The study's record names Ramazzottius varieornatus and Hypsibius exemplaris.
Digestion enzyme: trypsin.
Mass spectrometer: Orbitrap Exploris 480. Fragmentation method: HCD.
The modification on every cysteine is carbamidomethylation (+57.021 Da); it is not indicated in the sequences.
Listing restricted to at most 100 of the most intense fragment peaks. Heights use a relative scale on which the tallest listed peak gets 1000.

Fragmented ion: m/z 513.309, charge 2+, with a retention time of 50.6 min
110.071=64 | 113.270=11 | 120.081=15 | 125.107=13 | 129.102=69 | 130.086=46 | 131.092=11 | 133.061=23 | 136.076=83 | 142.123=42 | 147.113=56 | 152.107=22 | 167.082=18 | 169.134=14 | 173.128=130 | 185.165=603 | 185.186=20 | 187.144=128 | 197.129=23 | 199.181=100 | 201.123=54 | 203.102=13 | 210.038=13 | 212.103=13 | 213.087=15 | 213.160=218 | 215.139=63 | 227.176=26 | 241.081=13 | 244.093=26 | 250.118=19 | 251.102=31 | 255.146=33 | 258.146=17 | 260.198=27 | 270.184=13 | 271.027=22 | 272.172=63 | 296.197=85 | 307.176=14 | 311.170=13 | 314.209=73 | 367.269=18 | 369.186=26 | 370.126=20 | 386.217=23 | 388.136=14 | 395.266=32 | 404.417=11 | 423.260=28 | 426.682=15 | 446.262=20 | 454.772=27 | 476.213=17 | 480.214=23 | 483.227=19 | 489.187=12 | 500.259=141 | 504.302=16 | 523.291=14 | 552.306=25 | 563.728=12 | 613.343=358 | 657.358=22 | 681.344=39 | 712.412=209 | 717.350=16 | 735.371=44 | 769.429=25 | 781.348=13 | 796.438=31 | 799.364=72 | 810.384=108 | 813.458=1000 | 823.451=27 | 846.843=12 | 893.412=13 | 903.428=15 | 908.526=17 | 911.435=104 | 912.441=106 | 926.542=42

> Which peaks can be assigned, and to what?
272.172  y2 +PR
386.217  y3 +N
500.259  y4 +N
613.343  y5 +L
307.176  y5++
712.412  y6 +V
813.458  y7 +T
926.542  y8 +I
213.160  b2 +VI
314.209  b3 +T
255.146  y2-NH3
369.186  y3-NH3
483.227  y4-NH3
796.438  y7-NH3
908.526  y8-H2O
454.772  y8-H2O++
296.197  b3-H2O
395.266  b4-H2O
185.165  a2
504.302  precursor-H2O++
173.128  int. TV-CO
187.144  int. IT-CO
197.129  int. IT-H2O
201.123  int. TV
212.103  int. NP
215.139  int. IT

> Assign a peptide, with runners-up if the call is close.
VITVLNNPR (confidence 99%)

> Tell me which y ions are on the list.
y2, y3, y4, y5, y6, y7 and y8.

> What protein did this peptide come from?
Small ribosomal subunit protein uS13 (RvY_07609-1, A0A1D1V5E8, Ramazzottius varieornatus), residues 68 to 76 (not unique: other genes encoding it, 1).